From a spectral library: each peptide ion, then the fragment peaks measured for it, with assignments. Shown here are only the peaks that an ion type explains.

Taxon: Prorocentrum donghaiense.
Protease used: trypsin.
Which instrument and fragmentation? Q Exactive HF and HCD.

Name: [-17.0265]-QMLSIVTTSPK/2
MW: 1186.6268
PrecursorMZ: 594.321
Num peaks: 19
101.071 18 immonium Q
104.053 15 immonium M
129.102 66 y1-H2O
130.086 25 y1-NH3
147.113 43 y1
226.154 21 y2-H2O
243.081 14 b2
244.165 83 y2
328.166 11 a3
331.197 43 y3
356.162 33 b3
425.184 61 b4-H2O
432.244 19 y4
443.193 28 b4
533.293 66 y5
538.270 15 b5-H2O
632.361 100 y6
745.448 31 y7
832.476 39 y8
Match probability: 99%

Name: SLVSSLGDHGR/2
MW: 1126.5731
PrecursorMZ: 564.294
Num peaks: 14
110.071 42 immonium H
158.092 18 y1-NH3
173.128 100 a2
175.119 70 y1
183.112 11 b2-H2O
201.123 87 b2
240.133 11 SLG-H2O internal
258.144 15 SLG internal
369.198 47 y3
541.241 23 y5
654.327 15 y6
741.369 16 y7
828.392 55 y8
927.464 23 y9
Match probability: 99%

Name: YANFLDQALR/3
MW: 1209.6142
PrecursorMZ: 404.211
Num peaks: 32
101.071 11 immonium Q
112.087 4 immonium R-NH3
120.081 68 immonium F
136.075 100 immonium Y
157.133 23 AL-CO internal
158.092 12 y1-NH3
175.119 71 y1
185.128 12 AL internal
186.087 9 AN internal
201.123 3 LD-CO internal
207.112 36 a2
217.097 3 b2-H2O
229.117 3 LD internal
233.165 4 FL-CO internal
234.123 22 NF-CO internal
235.107 36 b2
244.093 10 DQ internal
261.160 3 FL internal
262.118 8 NF internal
271.174 5 y2-NH3
288.202 32 y2
315.129 3 DQA internal
321.159 3 a3
333.155 3 ANF internal
349.150 46 b3
359.238 39 y3
468.221 22 a4
470.271 27 y4-NH3
487.297 36 y4
496.216 18 b4
584.311 3 y5-H2O
602.324 34 y5
Match probability: 99%